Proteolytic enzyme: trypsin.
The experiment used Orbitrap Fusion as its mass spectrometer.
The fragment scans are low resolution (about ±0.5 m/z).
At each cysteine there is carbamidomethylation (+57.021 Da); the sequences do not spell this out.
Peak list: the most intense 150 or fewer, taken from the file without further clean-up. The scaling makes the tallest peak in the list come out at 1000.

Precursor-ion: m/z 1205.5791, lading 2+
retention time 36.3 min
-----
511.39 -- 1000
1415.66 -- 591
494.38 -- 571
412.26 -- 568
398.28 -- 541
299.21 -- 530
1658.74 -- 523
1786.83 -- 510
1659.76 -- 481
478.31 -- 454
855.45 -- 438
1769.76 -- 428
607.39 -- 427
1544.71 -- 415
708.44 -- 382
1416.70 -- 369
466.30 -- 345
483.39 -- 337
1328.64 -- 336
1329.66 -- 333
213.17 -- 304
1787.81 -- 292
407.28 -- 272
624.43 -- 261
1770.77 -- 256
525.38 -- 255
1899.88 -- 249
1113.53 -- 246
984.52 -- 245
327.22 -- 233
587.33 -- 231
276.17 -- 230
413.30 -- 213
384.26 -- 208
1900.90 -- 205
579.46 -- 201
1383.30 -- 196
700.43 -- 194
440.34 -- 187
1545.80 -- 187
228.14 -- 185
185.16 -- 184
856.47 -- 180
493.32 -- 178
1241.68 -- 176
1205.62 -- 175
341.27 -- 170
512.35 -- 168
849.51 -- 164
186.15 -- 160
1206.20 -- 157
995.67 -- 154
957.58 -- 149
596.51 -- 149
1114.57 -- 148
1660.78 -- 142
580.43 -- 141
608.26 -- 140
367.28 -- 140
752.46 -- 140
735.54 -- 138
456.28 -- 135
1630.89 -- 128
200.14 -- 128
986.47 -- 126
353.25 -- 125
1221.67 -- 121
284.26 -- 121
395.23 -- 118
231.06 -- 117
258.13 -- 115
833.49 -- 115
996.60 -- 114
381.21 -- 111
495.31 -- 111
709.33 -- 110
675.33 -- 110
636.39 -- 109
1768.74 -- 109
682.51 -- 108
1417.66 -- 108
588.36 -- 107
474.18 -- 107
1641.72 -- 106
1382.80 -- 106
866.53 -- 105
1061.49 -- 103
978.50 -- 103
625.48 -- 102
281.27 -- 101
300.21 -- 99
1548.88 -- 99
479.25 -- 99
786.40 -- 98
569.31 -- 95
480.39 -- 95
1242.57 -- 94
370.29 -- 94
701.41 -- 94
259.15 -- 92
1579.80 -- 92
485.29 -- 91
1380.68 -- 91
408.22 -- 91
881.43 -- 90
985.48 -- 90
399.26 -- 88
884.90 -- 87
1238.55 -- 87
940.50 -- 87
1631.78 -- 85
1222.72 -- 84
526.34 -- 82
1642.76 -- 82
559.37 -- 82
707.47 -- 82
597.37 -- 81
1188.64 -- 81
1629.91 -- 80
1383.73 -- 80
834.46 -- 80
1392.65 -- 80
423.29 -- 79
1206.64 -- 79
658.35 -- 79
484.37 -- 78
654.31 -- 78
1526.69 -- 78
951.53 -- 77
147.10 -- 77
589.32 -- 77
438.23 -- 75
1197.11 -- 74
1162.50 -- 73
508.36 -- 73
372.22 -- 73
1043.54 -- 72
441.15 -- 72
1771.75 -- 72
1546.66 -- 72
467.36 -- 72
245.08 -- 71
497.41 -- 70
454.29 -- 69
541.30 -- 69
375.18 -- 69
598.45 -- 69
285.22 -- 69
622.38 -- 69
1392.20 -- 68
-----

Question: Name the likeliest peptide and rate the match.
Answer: VLANLIQNESSQEEFTEAMEK (confident, 99%)

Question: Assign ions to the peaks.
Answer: [(511.39, "b5"), (1415.66, "y12"), (494.38, "b5-NH3"), (398.28, "b4"), (1658.74, "y14"), (1786.83, "y15"), (1659.76, "y14 iso1"), (478.31, "y4"), (855.45, "y7"), (1769.76, "y15-NH3"), (607.39, "y5 or b6-NH3"), (1544.71, "y13"), (708.44, "y6"), (1416.70, "y12 iso1"), (483.39, "a5"), (1328.64, "y11"), (1329.66, "y11 iso1"), (213.17, "b2"), (1787.81, "y15 iso1"), (407.28, "y3"), (624.43, "b6"), (1770.77, "y15-NH3 iso1"), (1899.88, "y16"), (1113.53, "y9"), (984.52, "y8"), (276.17, "y2"), (1900.90, "y16 iso1"), (1545.80, "y13 iso1"), (185.16, "a2"), (856.47, "y7 iso1"), (493.32, "b5-H2O"), (1241.68, "y10"), (512.35, "b5 iso1"), (849.51, "b8-NH3"), (995.67, "b9"), (596.51, "a6"), (1114.57, "y9 iso1"), (752.46, "b7"), (735.54, "b7-NH3"), (284.26, "b3"), (996.60, "b9 iso1"), (381.21, "b4-NH3"), (495.31, "b5-NH3 iso1"), (709.33, "y6 iso1"), (1641.72, "y14-NH3"), (866.53, "b8"), (978.50, "b9-NH3"), (625.48, "b6 iso1"), (479.25, "y4 iso1"), (1242.57, "y10 iso1"), (370.29, "a4"), (408.22, "y3 iso1"), (985.48, "y8 iso1"), (399.26, "b4 iso1"), (1642.76, "y14-NH3 iso1"), (1526.69, "y13-H2O"), (147.10, "y1")]

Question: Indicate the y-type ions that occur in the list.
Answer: y1, y2, y3, y4, y6, y7, y8, y9, y10, y11, y12, y13, y14, y15 and y16.

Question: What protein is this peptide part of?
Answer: Chemotaxis methyl-accepting receptor HlyB-like 4HB MCP domain-containing protein (Nmar_1414, A9A3P8), residues 125 to 145.